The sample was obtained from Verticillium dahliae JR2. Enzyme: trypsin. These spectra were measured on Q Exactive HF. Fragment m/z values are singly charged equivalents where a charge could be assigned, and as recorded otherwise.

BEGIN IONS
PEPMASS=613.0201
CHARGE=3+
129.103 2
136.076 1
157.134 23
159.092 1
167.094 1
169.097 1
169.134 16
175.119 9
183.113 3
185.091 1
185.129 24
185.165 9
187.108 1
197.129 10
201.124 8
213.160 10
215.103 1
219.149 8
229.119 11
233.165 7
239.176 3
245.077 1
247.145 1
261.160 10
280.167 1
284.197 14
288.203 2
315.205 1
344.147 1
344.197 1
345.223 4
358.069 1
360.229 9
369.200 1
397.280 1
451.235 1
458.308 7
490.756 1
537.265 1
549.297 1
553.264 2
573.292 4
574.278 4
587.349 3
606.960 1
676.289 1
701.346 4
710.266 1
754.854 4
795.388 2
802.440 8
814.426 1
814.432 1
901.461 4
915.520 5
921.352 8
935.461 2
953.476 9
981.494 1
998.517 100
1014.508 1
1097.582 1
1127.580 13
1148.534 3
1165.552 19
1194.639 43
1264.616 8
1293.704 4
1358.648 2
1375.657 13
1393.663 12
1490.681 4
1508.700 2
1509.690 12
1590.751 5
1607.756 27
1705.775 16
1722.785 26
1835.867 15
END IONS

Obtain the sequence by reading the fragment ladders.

The neutral mass calculated from the precursor m/z 613.0201 and charge 3+ is 1836.038 Da.

From a start of water plus a proton (19.018), the y ions read from the C-terminal end:
y1 175.119: +156.101 = R
y2 369.200: +194.081 = H(+57.02)
y4 573.292: +204.092 = perhaps F + G (order unknown)
y5 701.346: +128.054 = Q
y6 814.432: +113.086 = L/I
y7 901.461: +87.029 = S
y8 998.517: +97.056 = P
y9 1097.582: +99.065 = V
y10 1194.639: +97.057 = P
y11 1293.704: +99.065 = V
From the final y ion to the full peptide (MH+): 543.34 = a gap that this step does not resolve

b ladder, starting at 1.007 for a proton, read from the N-terminus:
b2 185.129: +184.122 = perhaps A + L/I (order unknown)
b3 284.197: +99.068 = V
b4 397.280: +113.083 = L/I

Joining the ladders at b 397.280 and y 1293.704: 147.07 = F

So far the sequence reads (184.122 Da)VLFVPVPSLQ(204.092 Da)H[Carbamidomethyl]R, with masses in place of the unread parts. L stands for leucine or isoleucine, which have the same mass.

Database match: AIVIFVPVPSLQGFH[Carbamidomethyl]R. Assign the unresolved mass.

184.122 Da is AI, whose residues add up to 184.121.
204.092 Da is GF, whose residues add up to 204.090.
Calculated mass 1836.041 Da; observed 1836.038 Da.

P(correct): 90%
Identified fragments: a2 (157.134), y1 (175.119), b2 (185.129), b3 (284.197), int FVP (344.197), int VIF (360.229), y2 (369.200), b4 (397.280), y7^2+ (451.235), y8-H2O^2+ (490.756), y9^2+ (549.297), y4 (573.292), y5 (701.346), y6 (814.432), y7 (901.461), y8-NH3 (981.494), y8 (998.517), y9 (1097.582), y10 (1194.639), y11 (1293.704)